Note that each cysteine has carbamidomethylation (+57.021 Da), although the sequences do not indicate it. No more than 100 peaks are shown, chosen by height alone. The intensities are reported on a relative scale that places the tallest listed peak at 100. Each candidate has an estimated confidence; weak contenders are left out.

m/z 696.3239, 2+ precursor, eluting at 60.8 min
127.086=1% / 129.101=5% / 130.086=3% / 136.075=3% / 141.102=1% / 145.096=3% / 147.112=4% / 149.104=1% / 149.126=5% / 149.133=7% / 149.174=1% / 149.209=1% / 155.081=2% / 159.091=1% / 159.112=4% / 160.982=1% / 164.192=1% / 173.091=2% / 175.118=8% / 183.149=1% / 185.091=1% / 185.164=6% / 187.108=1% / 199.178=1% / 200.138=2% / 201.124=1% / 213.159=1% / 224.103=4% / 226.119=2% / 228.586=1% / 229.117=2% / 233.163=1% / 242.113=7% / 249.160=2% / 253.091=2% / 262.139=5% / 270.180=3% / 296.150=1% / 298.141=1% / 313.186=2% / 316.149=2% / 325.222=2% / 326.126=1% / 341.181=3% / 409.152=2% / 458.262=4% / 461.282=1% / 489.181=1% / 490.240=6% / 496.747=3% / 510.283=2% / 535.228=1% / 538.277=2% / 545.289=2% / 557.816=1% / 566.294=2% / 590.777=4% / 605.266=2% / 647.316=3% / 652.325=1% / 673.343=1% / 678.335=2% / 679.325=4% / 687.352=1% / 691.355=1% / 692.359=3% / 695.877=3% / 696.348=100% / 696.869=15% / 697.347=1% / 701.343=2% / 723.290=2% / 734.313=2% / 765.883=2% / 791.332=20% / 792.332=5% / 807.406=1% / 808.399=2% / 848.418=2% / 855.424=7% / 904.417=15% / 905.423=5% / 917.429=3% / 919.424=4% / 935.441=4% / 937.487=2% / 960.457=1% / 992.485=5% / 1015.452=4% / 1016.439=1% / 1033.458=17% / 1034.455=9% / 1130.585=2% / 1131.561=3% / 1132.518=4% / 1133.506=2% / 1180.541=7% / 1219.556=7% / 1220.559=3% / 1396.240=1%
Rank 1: ATSVELGEDWER (prob. 99%)
Mods: none; Chemical formula: C59H90N16O23; Theoretical neutral mass: 1390.6365 Da; Matched intensity: 30%; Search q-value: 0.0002; Protein match: Spectrin alpha chain, erythrocytic 1 (SPTA1, P02549); Protein positions: 181-192
Fragment matches: 145.096 a_2, 155.081 b_2-H2O, 159.091 imm. W, 173.091 b_2, 175.118 y_1, 242.113 b_3-H2O, 298.141 SVE-H2O internal, 316.149 SVE internal, 341.181 b_4-H2O, 490.240 y_3, 605.266 y_4, 734.313 y_5, 791.332 y_6, 792.332 y_6 M+1, 904.417 y_7, 905.423 y_7 M+1, 1015.452 y_8-H2O, 1016.439 y_8-NH3, 1033.458 y_8, 1034.455 y_8 M+1, 1132.518 y_9, 1219.556 y_10, 1220.559 y_10 M+1

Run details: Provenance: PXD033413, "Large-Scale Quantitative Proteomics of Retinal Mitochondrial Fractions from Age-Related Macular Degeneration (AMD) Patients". The origin of the sample is Homo sapiens. The sample: material: retinal pigment epithelium, organelle-enriched fraction; clinical group: early AMD (Minnesota Grading System stage 2). Digestion was done with trypsin. The instrument in this experiment was Orbitrap Fusion Lumos.